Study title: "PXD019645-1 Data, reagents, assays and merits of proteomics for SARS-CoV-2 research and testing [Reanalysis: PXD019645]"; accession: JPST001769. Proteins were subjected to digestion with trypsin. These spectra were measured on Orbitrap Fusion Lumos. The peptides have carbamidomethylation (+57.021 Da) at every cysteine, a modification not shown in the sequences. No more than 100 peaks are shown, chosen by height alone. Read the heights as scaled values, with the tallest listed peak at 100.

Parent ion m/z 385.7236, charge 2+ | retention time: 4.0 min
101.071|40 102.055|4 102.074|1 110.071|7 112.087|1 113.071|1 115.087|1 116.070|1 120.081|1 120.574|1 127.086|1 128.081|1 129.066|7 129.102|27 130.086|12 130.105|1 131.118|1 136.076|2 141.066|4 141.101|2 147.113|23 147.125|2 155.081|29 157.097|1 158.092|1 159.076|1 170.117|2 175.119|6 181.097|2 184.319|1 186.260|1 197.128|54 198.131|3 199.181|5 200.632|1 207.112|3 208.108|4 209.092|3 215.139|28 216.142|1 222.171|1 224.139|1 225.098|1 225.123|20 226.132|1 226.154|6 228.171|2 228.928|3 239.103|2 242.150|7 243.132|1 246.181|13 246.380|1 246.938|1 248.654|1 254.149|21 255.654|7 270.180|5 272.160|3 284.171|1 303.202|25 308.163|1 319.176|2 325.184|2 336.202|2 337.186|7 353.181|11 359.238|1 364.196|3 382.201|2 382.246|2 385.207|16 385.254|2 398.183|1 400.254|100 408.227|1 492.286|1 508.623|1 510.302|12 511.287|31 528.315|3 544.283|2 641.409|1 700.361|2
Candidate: ELQPGVK
Chance of being right: 98%
Modifications: none
Formula: C34H59N9O11
Share of listed intensity explained: 66%
Backbone bonds with an ion: 5 of 6
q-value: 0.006
Precursor neutral mass: 769.433 Da
Annotation: 147.113 y_1+ | 246.181 y_2+ | 303.202 y_3+ | 400.254 y_4+ | 200.632 y_4++ | 528.315 y_5+ | 243.132 b_2+ | 129.102 y_1-H2O+ | 130.086 y_1-NH3+ | 228.171 y_2-H2O+ | 382.246 y_4-H2O+ | 511.287 y_5-NH3+ | 225.123 b_2-H2O+ | 353.181 b_3-H2O+ | 102.055 a_1+ | 215.139 a_2+ | 127.086 int PG-CO | 155.081 int PG | 157.097 int GV | 242.150 int LQ | 254.149 int PGV | 101.071 immonium Q | 102.074 immonium Q iso1 | 130.105 y_1-H2O+ iso1 | 216.142 a_2+ iso1